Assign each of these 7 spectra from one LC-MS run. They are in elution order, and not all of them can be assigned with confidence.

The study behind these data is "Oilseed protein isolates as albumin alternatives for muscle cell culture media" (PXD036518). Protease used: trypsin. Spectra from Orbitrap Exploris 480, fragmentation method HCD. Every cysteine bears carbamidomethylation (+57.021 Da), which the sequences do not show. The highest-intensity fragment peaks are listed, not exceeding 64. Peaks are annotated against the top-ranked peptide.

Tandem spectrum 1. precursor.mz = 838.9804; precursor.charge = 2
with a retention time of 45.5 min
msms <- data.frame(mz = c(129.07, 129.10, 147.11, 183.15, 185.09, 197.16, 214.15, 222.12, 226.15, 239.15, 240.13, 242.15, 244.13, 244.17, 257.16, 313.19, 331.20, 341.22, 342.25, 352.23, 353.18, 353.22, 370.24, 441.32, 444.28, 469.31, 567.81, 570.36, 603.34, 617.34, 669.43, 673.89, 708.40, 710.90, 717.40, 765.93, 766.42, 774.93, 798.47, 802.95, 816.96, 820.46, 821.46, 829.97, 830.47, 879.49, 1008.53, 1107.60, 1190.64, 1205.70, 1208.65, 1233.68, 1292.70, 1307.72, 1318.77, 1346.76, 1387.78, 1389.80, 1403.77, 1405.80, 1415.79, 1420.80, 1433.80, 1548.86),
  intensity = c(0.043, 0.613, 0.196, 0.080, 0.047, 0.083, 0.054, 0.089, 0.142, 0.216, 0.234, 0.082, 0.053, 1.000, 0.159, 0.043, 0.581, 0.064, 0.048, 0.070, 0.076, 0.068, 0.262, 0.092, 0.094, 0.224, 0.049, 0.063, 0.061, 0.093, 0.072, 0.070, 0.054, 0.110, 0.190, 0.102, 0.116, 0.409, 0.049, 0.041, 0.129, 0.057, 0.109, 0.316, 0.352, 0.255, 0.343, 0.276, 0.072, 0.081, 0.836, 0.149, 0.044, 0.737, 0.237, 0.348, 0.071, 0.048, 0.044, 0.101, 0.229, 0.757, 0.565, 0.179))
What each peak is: y1-H2O at 129.10, y1 at 147.11, internal-SP at 185.09, internal-QI-CO at 214.15, y2-H2O at 226.15, b2-H2O at 239.15, b2-NH3 at 240.13, internal-QI at 242.15, y2 at 244.17, b2 at 257.16, y3-H2O at 313.19, y3 at 331.20, internal-QIV at 341.22, a3 at 342.25, b3-H2O at 352.23, b3-NH3 at 353.22, b3 at 370.24, a4 at 441.32, y4 at 444.28, b4 at 469.31, b11++ at 567.81, b5 at 570.36, b12++ at 617.34, b6 at 669.43, b13++ at 673.89, b14-H2O++ at 708.40, y14++ at 710.90, b14++ at 717.40, b15++ at 765.93, y15-NH3++ at 766.42, y15++ at 774.93, b7 at 820.46, precursor-H2O++ at 829.97, precursor-NH3++ at 830.47, y10 at 1008.53, y11 at 1107.60, y12-H2O at 1190.64, y12 at 1208.65, b12 at 1233.68, y13 at 1307.72, a13 at 1318.77, b13 at 1346.76, y14-NH3 at 1403.77, a14 at 1405.80, b14-H2O at 1415.79, y14 at 1420.80, b14 at 1433.80, y15 at 1548.86
Proposed peptide: KQIVTVEGGLSVISPK, carrying a sodium ion in place of a proton (+21.982 Da) at an undetermined site, probable

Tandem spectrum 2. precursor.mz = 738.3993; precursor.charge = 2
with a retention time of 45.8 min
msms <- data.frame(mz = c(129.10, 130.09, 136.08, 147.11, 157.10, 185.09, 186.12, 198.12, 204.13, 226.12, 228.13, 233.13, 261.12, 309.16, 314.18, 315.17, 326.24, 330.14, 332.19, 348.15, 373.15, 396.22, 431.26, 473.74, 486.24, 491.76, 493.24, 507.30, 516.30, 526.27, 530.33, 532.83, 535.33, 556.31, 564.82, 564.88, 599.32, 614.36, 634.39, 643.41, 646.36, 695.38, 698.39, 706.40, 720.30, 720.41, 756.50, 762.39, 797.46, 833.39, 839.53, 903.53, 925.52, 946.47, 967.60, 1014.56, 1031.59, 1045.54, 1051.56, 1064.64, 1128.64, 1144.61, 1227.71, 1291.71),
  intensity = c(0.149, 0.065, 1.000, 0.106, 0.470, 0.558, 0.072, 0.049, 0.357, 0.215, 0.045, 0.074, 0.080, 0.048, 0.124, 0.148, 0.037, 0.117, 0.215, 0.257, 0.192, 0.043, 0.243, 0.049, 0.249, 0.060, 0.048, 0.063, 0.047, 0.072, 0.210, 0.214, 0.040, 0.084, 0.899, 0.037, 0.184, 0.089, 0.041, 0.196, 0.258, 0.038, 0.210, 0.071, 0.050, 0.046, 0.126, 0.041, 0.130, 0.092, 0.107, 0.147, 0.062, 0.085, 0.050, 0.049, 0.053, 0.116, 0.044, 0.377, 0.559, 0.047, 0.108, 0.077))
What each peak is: y1-H2O at 129.10, y1-NH3 at 130.09, immonium Y at 136.08, y1 at 147.11, a2 at 157.10, b2 at 185.09, y2-H2O at 186.12, internal-PQ-CO at 198.12, y2 at 204.13, internal-PQ at 226.12, internal-VQ at 228.13, internal-PY-CO at 233.13, internal-PY at 261.12, y3-H2O at 314.18, y3-NH3 at 315.17, internal-IIV at 326.24, b3-H2O at 330.14, y3 at 332.19, b3 at 348.15, internal-PQM[Oxidation] at 373.15, y4 at 431.26, internal-PYPQ at 486.24, y9++ at 516.30, y5 at 530.33, y10-CH4SO++ at 532.83, y10-NH3++ at 556.31, y10++ at 564.82, internal-PQM[Oxidation]II at 599.32, y11-CH4SO++ at 614.36, y6 at 643.41, y11++ at 646.36, internal-PQM[Oxidation]IIV at 698.39, precursor-CH4SO++ at 706.40, b6 at 720.30, y7 at 756.50, b7 at 833.39, y8-CH4SO at 839.53, y8 at 903.53, b8 at 946.47, y9-CH4SO at 967.60, y9-NH3 at 1014.56, y9 at 1031.59, b9 at 1045.54, y10-CH4SO at 1064.64, y10 at 1128.64, b10 at 1144.61, y11-CH4SO at 1227.71, y11 at 1291.71
Proposed peptide: SPYPQM[Oxidation]IIVVQGK, confident

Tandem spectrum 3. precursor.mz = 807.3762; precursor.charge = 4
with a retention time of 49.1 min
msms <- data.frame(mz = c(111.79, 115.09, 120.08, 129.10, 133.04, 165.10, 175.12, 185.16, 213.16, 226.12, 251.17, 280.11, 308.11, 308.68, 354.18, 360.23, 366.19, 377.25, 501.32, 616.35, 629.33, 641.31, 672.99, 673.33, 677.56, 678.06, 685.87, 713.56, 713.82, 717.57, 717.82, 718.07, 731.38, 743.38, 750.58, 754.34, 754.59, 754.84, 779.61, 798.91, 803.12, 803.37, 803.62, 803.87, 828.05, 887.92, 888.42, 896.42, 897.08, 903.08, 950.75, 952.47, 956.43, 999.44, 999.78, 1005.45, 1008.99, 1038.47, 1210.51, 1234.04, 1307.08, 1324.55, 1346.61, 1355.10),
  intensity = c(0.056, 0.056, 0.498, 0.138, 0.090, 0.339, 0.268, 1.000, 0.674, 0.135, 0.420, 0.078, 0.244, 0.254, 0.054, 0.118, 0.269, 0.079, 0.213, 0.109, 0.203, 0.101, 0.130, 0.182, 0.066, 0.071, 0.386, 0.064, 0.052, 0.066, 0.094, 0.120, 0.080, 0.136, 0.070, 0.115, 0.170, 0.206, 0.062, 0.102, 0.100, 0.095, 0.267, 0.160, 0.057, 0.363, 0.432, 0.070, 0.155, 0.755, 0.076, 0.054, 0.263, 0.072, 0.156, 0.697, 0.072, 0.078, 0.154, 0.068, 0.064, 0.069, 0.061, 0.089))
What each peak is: immonium F at 120.08, immonium C(cam) at 133.04, y1 at 175.12, a2 at 185.16, b2 at 213.16, internal-PQ at 226.12, y4++ at 251.17, internal-FC-CO at 280.11, internal-FC at 308.11, y5++ at 308.68, internal-PQQ at 354.18, b3 at 360.23, y6++ at 366.19, y4 at 501.32, y5 at 616.35, y11++ at 629.33, y17+++ at 672.99, y17+++ isotope at 673.33, y12++ at 685.87, y24++++ at 717.57, b12-H2O++ at 717.82, y6 at 731.38, y13++ at 743.38, y25++++ at 754.34, y25++++ isotope at 754.59, y25++++ 2nd isotope at 754.84, y14-H2O++ at 798.91, precursor-NH3++++ at 803.12, precursor-NH3++++ isotope at 803.37, precursor-NH3++++ 2nd isotope at 803.62, precursor-NH3++++ 3rd isotope at 803.87, y21+++ at 828.05, y15++ at 887.92, y15++ isotope at 888.42, y23+++ at 903.08, y24+++ at 956.43, y25+++ at 1005.45, y17++ at 1008.99, y26+++ at 1038.47, b10 at 1210.51, b11 at 1324.55
Proposed peptide: LVFCPQQAEDNKCEDIGIQIDDDGIRR with a sodium ion in place of a proton (+21.982 Da) (unlocalised), probable

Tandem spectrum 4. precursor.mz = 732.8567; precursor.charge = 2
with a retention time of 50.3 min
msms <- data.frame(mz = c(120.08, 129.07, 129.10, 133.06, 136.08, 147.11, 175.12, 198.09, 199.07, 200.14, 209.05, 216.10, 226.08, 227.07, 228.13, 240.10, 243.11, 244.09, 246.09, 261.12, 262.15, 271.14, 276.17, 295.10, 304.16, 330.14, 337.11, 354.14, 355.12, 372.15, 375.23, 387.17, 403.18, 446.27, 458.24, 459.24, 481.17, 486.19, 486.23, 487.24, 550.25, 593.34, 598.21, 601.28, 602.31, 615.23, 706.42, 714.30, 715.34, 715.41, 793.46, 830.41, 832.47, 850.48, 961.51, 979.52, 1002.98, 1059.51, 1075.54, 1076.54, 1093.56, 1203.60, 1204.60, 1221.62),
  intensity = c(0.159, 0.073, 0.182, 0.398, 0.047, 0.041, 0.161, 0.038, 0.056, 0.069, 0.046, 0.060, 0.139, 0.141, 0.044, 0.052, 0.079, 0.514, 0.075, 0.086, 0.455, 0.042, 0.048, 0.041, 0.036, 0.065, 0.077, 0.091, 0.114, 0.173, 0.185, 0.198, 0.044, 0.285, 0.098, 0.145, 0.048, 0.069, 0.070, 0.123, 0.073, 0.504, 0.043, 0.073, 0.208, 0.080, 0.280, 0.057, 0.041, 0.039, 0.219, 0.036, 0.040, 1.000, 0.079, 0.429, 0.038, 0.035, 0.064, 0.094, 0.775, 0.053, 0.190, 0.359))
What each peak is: immonium F at 120.08, y1 at 175.12, a2 at 216.10, b2-H2O at 226.08, b2-NH3 at 227.07, internal-QN at 243.11, b2 at 244.09, y2 at 262.15, b3-H2O at 354.14, b3-NH3 at 355.12, b3 at 372.15, y3 at 375.23, y4 at 446.27, b4 at 486.19, y5 at 593.34, b5-NH3 at 598.21, y11-H2O++ at 602.31, b5 at 615.23, y6 at 706.42, y7 at 793.46, y8-H2O at 832.47, y8 at 850.48, y9-H2O at 961.51, y9 at 979.52, y10-H2O at 1075.54, y10-NH3 at 1076.54, y10 at 1093.56, y11-NH3 at 1204.60, y11 at 1221.62
Proposed peptide: DQQNEGSIFAISR, confident

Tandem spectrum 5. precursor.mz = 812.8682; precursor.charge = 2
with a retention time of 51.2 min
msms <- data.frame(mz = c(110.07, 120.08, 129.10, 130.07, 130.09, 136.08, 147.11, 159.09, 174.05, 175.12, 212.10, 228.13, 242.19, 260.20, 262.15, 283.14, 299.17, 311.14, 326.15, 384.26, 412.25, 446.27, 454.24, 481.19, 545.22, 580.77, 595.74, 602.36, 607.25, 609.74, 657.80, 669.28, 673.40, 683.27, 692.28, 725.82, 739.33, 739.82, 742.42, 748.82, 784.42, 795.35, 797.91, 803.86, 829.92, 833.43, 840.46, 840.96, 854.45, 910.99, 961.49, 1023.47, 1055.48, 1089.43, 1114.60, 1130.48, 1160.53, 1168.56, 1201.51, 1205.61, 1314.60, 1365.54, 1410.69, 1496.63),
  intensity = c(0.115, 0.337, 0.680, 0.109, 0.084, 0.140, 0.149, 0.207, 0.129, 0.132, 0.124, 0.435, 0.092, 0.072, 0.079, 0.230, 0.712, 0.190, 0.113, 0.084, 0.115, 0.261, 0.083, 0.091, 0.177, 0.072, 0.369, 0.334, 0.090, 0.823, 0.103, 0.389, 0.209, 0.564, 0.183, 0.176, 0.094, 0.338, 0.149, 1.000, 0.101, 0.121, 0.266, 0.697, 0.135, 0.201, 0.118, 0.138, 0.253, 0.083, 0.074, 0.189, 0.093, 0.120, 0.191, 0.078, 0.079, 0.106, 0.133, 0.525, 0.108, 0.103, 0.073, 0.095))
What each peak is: immonium F at 120.08, y1-H2O at 129.10, y1-NH3 at 130.09, immonium Y at 136.08, y1 at 147.11, y2-H2O at 242.19, y2 at 260.20, a2 at 283.14, b2 at 311.14, y11++ at 657.80, y12++ at 739.33, precursor-H2O++ at 803.86, b9 at 1089.43, y9 at 1130.48, y10 at 1201.51, y11 at 1314.60, b11 at 1365.54
Proposed peptide: FYLAGNQEQEFLK with a calcium ion in place of two protons (+37.947 Da); the site is not settled, likely

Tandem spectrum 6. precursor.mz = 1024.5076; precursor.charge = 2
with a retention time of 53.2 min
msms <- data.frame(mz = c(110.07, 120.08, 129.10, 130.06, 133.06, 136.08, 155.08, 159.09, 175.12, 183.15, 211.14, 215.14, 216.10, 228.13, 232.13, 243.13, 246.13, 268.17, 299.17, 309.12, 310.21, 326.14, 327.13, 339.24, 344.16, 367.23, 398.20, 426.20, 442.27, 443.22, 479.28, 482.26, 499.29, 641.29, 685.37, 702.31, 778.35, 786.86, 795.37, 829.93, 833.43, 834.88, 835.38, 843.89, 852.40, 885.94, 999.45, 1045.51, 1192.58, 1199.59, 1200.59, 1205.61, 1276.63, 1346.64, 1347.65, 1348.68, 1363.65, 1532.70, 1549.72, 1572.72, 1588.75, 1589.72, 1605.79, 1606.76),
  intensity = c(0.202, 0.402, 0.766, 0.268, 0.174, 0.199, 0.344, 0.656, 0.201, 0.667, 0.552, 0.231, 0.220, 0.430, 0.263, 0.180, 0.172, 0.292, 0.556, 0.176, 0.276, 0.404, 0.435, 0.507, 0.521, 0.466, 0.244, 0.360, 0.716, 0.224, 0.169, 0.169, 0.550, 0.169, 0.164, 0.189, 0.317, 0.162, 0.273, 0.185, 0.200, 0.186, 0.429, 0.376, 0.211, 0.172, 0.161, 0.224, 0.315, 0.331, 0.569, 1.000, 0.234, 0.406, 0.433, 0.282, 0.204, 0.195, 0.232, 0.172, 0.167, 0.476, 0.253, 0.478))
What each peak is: y1 at 133.06, immonium Y at 136.08, internal-GP at 155.08, immonium W at 159.09, internal-PL-CO at 183.15, internal-PL at 211.14, internal-EL-CO at 215.14, b2 at 216.10, internal-QV at 228.13, y2 at 232.13, internal-EL at 243.13, internal-GPL at 268.17, internal-PLV at 310.21, b3-H2O at 326.14, b3-NH3 at 327.13, b3 at 344.16, internal-GPLV at 367.23, b4-NH3 at 426.20, y4 at 442.27, b4 at 443.22, y5-NH3 at 482.26, y5 at 499.29, b6-H2O at 641.29, y6 at 685.37, b14-NH3++ at 795.37, b15-NH3++ at 843.89, b15++ at 852.40, b10 at 1192.58, y11 at 1276.63, b12 at 1363.65, b13-NH3 at 1532.70, b13 at 1549.72, b14-H2O at 1588.75, b14-NH3 at 1589.72, y14 at 1605.79, b14 at 1606.76
Proposed peptide: QSQVSELKYEGNWGPLVN, confident

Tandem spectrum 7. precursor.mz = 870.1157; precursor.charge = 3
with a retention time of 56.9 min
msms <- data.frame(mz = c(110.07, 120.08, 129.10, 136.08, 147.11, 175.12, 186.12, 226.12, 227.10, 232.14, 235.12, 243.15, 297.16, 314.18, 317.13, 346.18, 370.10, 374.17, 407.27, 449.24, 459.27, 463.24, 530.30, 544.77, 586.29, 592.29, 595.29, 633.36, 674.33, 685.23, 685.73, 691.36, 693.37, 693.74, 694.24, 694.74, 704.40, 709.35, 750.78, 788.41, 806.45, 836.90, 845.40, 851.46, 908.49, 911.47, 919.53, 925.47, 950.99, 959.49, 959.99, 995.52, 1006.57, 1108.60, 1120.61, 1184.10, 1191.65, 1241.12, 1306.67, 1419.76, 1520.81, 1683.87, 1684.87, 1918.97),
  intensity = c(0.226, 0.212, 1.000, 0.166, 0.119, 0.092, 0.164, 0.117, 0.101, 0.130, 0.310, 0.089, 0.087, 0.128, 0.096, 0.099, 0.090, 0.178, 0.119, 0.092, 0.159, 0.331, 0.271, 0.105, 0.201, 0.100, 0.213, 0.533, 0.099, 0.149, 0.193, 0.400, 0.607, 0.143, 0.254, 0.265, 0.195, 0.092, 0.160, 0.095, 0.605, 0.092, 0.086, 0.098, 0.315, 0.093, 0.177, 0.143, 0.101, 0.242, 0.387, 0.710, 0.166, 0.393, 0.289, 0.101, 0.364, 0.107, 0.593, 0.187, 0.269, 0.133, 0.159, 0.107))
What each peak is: immonium H at 110.07, immonium F at 120.08, immonium Y at 136.08, y1 at 175.12, b2-NH3 at 226.12, y2 at 232.14, internal-PH at 235.12, b2 at 243.15, b3-NH3 at 297.16, b3 at 314.18, internal-NAM at 317.13, y3 at 346.18, y4 at 459.27, b8++ at 463.24, y5 at 530.30, b9++ at 544.77, b10-H2O++ at 586.29, b5 at 592.29, b10++ at 595.29, b6-NH3 at 674.33, b6 at 691.36, y6 at 693.37, b12++ at 709.35, b7 at 788.41, y7 at 806.45, b15++ at 845.40, y8 at 919.53, b8 at 925.47, y17-NH3++ at 950.99, y17++ at 959.49, y17++ isotope at 959.99, y9 at 1006.57, y10 at 1120.61, y11 at 1191.65, y12 at 1306.67, y13 at 1419.76, y14 at 1520.81, y15 at 1683.87, y15 isotope at 1684.87
Proposed peptide: KNAMFVPHYTLN[Deamidated]ANSIIYALNGR, confident